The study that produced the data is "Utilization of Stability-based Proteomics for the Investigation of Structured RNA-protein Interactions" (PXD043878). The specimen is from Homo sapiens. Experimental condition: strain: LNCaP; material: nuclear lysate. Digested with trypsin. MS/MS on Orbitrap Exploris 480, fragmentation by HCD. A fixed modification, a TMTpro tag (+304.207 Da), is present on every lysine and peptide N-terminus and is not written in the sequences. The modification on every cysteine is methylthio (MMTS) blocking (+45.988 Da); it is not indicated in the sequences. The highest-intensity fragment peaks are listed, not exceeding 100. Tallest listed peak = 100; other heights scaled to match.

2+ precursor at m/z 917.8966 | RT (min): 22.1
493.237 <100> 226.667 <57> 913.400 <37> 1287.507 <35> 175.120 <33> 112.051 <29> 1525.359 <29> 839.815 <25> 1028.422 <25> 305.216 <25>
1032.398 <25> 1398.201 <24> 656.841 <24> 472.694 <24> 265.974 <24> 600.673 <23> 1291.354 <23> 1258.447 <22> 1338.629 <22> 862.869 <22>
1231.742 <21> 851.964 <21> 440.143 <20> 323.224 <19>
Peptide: GADSGDDFASDGSSSR (90%)
Modified residues: only the fixed ones | Theoretical neutral mass: 1833.7938 Da | Cleavages seen: 5 of 15 | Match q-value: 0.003 | Stretches of unproven order: G1-D3, S4-D6, F8-D11, G12-S15
Explained peaks:
y1	175.120
y5	493.237
y9	913.400
y10	1028.422
y13	1287.507
tag ion	305.216